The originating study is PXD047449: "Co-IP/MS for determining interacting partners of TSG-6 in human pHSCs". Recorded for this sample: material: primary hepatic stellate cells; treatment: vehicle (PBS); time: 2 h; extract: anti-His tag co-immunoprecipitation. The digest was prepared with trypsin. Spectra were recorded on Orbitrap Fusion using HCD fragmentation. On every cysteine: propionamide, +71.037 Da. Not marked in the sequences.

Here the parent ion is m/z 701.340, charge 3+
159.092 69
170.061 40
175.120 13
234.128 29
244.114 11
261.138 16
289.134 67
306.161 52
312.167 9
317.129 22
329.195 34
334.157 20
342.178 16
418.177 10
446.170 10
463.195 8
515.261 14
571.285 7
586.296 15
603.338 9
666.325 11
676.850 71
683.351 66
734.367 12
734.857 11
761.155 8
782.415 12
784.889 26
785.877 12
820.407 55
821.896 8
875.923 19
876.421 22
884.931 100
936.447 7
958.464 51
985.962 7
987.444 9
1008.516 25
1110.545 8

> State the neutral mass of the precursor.
2100.998 Da, i.e. (m/z − 1.00728) × 3.

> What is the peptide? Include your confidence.
WFEATDSRTPEVPAGEGPR (0.99)

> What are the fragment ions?
imm(W) 159.09, y1 175.12, a2 306.16, y3-NH3 312.17, y3 329.20, b2 334.16, y7 2+ 342.18, b3 463.20, y5 515.26, y6 586.30, y7-NH3 666.33, y13 2+ 676.85, y7 683.35, y14 2+ 734.37, y8 782.42, y15 2+ 784.89, y16 2+ 820.41, y17-H2O 2+ 875.92, y17-NH3 2+ 876.42, y17 2+ 884.93, y18 2+ 958.46, y10 1008.52

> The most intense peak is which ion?
m/z 884.931 represents y17 2+, namely the last 17 residues (EATDSRTPEVPAGEGPR), charge 2+.

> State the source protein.
TRIO and F-actin-binding protein (TRIOBP, Q9H2D6), residues 1989 to 2007.

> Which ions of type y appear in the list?
y1, y3, y5, y6, y7, y8, y10, y13, y14, y15, y16, y17 and y18.